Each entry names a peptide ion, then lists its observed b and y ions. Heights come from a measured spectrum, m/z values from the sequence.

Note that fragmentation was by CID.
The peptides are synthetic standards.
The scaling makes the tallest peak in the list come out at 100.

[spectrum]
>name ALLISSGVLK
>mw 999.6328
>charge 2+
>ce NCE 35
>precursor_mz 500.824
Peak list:
147.113/1 "y1"
185.128/31 "b2"
252.163/1 "y5 2+"
260.197/8 "y2"
295.679/1 "y6 2+"
298.213/48 "b3"
352.221/1 "y7 2+"
359.265/2 "y3"
408.763/43 "y8 2+"
411.297/35 "b4"
416.287/8 "y4"
465.305/3 "y9 2+"
585.361/4 "b6"
590.351/88 "y6"
642.382/1 "b7"
703.435/79 "y7"
741.451/9 "b8"
816.519/100 "y8"
854.535/7 "b9"
929.603/1 "y9"

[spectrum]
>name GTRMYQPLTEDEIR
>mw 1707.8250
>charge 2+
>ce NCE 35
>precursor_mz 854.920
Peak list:
288.203/45 "y2"
315.178/8 "b3"
417.246/49 "y3"
438.227/1 "y7 2+"
446.218/2 "b4"
474.242/1 "b8 2+"
524.766/1 "b9 2+"
532.273/24 "y4"
589.287/2 "b10 2+"
609.281/7 "b5"
632.314/1 "y10 2+"
661.315/6 "y5"
711.322/3 "b12 2+"
737.340/46 "b6"
762.363/11 "y6"
767.864/6 "b13 2+"
775.885/7 "y12 2+"
834.393/5 "b7"
875.447/5 "y7"
947.477/15 "b8"
972.500/88 "y8"
1048.524/7 "b9"
1100.558/10 "y9"
1177.567/32 "b10"
1263.622/19 "y10"
1292.594/100 "b11"
1394.662/26 "y11"
1421.637/70 "b12"
1534.721/18 "b13"

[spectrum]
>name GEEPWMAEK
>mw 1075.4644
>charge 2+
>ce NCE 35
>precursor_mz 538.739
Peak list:
187.071/23 "b2"
239.620/1 "y4 2+"
276.155/6 "y2"
316.114/22 "b3"
347.193/9 "y3"
381.186/8 "y6 2+"
413.167/5 "b4"
445.707/19 "y7 2+"
478.233/9 "y4"
510.229/12 "y8 2+"
599.246/4 "b5"
664.312/5 "y5"
730.286/8 "b6"
761.365/100 "y6"
801.324/6 "b7"
890.408/28 "y7"
930.366/8 "b8"

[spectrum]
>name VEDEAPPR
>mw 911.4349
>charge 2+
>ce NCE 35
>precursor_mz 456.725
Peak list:
175.119/2 "y1"
229.118/42 "b2"
272.172/3 "y2"
285.156/1 "y5 2+"
342.669/4 "y6 2+"
344.145/15 "b3"
369.224/77 "y3"
407.190/4 "y7 2+"
440.262/30 "y4"
473.188/12 "b4"
544.225/40 "b5"
569.304/12 "y5"
641.278/2 "b6"
684.331/100 "y6"
738.330/1 "b7"
813.374/4 "y7"

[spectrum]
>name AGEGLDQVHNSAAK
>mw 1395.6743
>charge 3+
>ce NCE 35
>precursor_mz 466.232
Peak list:
129.066/1 "b2"
147.113/1 "y1"
218.150/1 "y2"
258.108/8 "b3"
289.187/1 "y3"
314.164/5 "y6 2+"
315.130/3 "b4"
363.698/9 "y7 2+"
376.219/1 "y4"
428.214/17 "b5"
485.241/55 "y9 2+"
490.262/2 "y5"
543.241/2 "b6"
554.755/1 "b11 2+"
570.294/100 "y11 2+"
627.321/7 "y6"
663.326/77 "y13 2+"
671.299/1 "b7"
726.389/1 "y7"
770.368/1 "b8"
854.448/1 "y8"
907.427/1 "b9"
969.475/1 "y9"
1108.502/1 "b11"
1179.539/1 "b12"

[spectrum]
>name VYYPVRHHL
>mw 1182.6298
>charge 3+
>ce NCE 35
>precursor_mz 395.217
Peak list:
132.102/1 "y1"
135.084/1 "y2 2+"
136.078/8 "imm. Y"
263.139/15 "b2"
269.161/1 "y2"
281.664/1 "y4 2+"
331.198/1 "y5 2+"
379.725/8 "y6 2+"
389.716/1 "b6 2+"
406.220/1 "y3"
426.202/1 "b3"
458.245/1 "b7 2+"
461.256/100 "y7 2+"
526.775/3 "b8 2+"
542.788/58 "y8 2+"
562.321/1 "y4"
622.324/1 "b5"
661.389/1 "y5"
758.442/1 "y6"
778.425/1 "b6"
915.484/1 "b7"

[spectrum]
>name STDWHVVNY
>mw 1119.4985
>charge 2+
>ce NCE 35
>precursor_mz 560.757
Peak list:
182.081/14 "y1"
189.087/4 "b2"
296.124/51 "y2"
304.114/2 "b3"
314.130/1 "b5 2+"
316.164/1 "y5 2+"
363.664/1 "b6 2+"
409.203/1 "y6 2+"
413.198/2 "b7 2+"
466.717/2 "y7 2+"
490.193/2 "b4"
494.261/6 "y4"
517.241/3 "y8 2+"
627.252/6 "b5"
631.320/5 "y5"
726.321/12 "b6"
817.399/6 "y6"
825.389/100 "b7"
932.426/21 "y7"
939.432/48 "b8"
1033.474/1 "y8"

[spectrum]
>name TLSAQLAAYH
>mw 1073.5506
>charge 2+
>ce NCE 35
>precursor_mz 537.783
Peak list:
156.077/1 "y1"
215.139/19 "b2"
302.171/4 "b3"
319.140/5 "y2"
351.682/2 "y6 2+"
373.208/2 "b4"
387.201/1 "y7 2+"
390.177/29 "y3"
430.717/6 "y8 2+"
461.214/21 "y4"
487.259/2 "y9 2+"
501.267/5 "b5"
574.298/16 "y5"
614.351/7 "b6"
685.388/15 "b7"
702.357/13 "y6"
756.425/2 "b8"
773.394/11 "y7"
860.426/100 "y8"
919.488/2 "b9"
973.510/1 "y9"

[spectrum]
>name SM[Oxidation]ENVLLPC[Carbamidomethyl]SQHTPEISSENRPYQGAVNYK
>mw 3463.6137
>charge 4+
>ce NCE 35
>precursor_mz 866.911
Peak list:
235.075/1 "b2"
310.176/1 "y2"
326.177/1 "y6 2+"
364.117/1 "b3"
390.206/1 "y7 2+"
424.219/1 "y3"
437.226/1 "y11 3+"
478.160/3 "b4"
480.241/1 "y12 3+"
509.251/1 "y13 3+"
520.264/1 "y9 2+"
523.287/1 "y4"
538.262/1 "y14 3+"
575.957/1 "y15 3+"
577.229/11 "b5"
594.325/1 "y5"
598.315/1 "y10 2+"
618.971/1 "y16 3+"
651.322/1 "y17 3+"
651.346/1 "y6"
655.336/3 "y11 2+"
685.004/1 "y18 3+"
690.313/6 "b6"
719.857/1 "y12 2+"
730.691/1 "y19 3+"
757.342/2 "b13 2+"
763.373/1 "y13 2+"
779.405/1 "y7"
802.388/2 "y21 3+"
803.397/14 "b7"
806.889/3 "y14 2+"
809.374/1 "b21 3+"
841.725/1 "b22 3+"
855.731/4 "y22 3+"
870.390/1 "b15 2+"
888.082/100 "y23 3+"
896.079/1 "b23 3+"
900.450/1 "b8"
938.766/1 "b24 3+"
942.468/2 "y8"
957.773/6 "b25 3+"
963.471/1 "y25 3+"
976.479/9 "y17 2+"
981.452/1 "b26 3+"
1014.475/1 "b27 3+"
1027.003/2 "y18 2+"
1039.521/1 "y9"
1052.489/1 "b28 3+"
1060.480/1 "b9"
1095.532/2 "y19 2+"
1126.535/1 "y29 3+"
1135.507/1 "b20 2+"
1147.512/1 "b10"
1159.562/1 "y20 2+"
1195.622/1 "y10"
1203.078/2 "y21 2+"
1275.571/1 "b11"
1309.665/1 "y11"
1331.619/4 "y23 2+"
1343.615/1 "b23 2+"
1388.161/1 "y24 2+"
1407.645/1 "b24 2+"
1412.630/1 "b12"
1444.703/1 "y25 2+"
1513.677/1 "b13"
1615.780/1 "y28 2+"
1659.761/1 "b29 2+"
1725.855/1 "y15"
1951.951/1 "y17"

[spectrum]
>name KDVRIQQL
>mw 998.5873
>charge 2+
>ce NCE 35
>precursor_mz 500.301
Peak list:
244.129/10 "b2"
250.153/1 "b4 2+"
260.160/10 "y2"
306.695/1 "b5 2+"
329.206/1 "y5 2+"
343.198/3 "b3"
370.724/24 "b6 2+"
388.219/2 "y3"
434.754/63 "b7 2+"
436.253/4 "y7 2+"
499.299/1 "b4"
612.383/15 "b5"
657.404/13 "y5"
740.441/52 "b6"
756.473/57 "y6"
868.500/5 "b7"
871.500/100 "y7"

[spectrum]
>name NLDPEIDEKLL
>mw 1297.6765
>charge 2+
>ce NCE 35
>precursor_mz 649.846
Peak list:
228.134/30 "b2"
245.186/6 "y2"
309.179/4 "y5 2+"
343.161/20 "b3"
373.281/10 "y3"
430.242/1 "y7 2+"
440.214/1 "b4"
478.769/8 "y8 2+"
502.324/11 "y4"
527.756/23 "b9 2+"
536.282/13 "y9 2+"
569.257/9 "b5"
584.298/94 "b10 2+"
592.824/10 "y10 2+"
617.350/29 "y5"
682.341/15 "b6"
730.435/7 "y6"
797.368/4 "b7"
859.477/2 "y7"
926.410/10 "b8"
956.530/100 "y8"
1054.505/26 "b9"
1071.557/56 "y9"
1167.589/6 "b10"
1184.641/1 "y10"